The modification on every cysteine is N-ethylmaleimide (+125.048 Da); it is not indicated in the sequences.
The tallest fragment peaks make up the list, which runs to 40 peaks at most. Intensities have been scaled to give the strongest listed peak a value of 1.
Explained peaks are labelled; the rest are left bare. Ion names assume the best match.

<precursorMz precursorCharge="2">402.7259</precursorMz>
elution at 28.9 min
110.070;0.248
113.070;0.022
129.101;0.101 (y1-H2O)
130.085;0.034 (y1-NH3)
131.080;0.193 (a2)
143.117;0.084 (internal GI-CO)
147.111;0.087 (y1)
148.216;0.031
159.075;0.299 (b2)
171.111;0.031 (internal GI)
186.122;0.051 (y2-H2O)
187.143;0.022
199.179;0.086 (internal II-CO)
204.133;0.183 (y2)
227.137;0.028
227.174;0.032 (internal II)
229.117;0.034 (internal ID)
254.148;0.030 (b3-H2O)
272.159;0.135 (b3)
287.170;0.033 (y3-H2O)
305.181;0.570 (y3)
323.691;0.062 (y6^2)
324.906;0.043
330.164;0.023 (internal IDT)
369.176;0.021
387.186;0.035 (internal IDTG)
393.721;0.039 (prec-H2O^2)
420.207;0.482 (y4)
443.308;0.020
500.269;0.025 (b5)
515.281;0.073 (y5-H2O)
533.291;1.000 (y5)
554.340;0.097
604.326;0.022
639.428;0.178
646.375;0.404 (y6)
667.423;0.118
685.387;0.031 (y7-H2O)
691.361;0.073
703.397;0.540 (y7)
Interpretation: TGIIDTGK, 0.99
Mods: none; Theoretical neutral mass: 803.4389 Da; Precursor error: -2.0 ppm; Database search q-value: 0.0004; Neutral mass: 803.437 Da; Order taken from the database: none

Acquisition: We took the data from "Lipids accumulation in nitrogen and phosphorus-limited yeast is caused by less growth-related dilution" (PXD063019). The study covers Yarrowia lipolytica and Rhodotorula toruloides. Sample conditions: strain: IFO0880; material: cells; method: label-free data-dependent acquisition, Orbitrap Fusion Lumos. Proteolytic enzyme: trypsin. Fragment ions were generated by HCD.